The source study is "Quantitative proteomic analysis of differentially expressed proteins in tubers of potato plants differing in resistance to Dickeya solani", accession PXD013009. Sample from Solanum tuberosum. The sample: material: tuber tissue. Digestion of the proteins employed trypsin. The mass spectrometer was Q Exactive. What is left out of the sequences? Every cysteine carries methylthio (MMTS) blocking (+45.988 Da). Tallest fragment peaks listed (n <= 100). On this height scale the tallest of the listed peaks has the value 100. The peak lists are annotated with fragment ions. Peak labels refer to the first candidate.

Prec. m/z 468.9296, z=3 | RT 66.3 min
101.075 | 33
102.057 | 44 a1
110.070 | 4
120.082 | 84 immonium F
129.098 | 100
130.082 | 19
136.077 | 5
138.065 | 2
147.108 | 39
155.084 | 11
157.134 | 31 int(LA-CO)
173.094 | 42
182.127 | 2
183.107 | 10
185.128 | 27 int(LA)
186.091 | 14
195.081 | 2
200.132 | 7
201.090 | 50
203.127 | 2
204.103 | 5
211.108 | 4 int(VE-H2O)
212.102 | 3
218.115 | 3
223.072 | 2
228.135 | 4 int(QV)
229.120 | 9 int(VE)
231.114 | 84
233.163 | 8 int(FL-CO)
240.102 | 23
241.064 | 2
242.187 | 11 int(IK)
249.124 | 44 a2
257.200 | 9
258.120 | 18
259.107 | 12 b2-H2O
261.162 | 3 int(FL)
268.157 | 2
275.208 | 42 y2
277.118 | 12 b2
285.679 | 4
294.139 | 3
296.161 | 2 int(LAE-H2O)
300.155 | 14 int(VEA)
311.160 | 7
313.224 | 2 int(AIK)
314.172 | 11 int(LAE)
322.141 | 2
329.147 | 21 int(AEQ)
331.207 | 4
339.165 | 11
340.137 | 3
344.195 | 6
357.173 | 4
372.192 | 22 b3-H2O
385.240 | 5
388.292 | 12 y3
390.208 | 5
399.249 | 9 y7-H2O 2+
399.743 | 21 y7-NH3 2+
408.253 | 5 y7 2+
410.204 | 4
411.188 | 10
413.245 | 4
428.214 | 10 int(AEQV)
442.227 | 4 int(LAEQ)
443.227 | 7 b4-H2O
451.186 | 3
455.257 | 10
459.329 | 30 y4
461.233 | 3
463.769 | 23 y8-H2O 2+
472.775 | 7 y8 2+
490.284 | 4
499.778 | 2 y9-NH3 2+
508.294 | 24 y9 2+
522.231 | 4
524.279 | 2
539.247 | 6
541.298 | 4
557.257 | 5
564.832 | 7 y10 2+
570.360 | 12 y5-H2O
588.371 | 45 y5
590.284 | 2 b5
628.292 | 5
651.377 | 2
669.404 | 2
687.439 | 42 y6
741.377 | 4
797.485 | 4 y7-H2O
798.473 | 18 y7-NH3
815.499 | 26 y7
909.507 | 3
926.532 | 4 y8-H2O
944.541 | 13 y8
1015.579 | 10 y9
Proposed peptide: EFLAEQVEAIKK, probability 99%
Theoretical neutral mass: 1403.7660 Da | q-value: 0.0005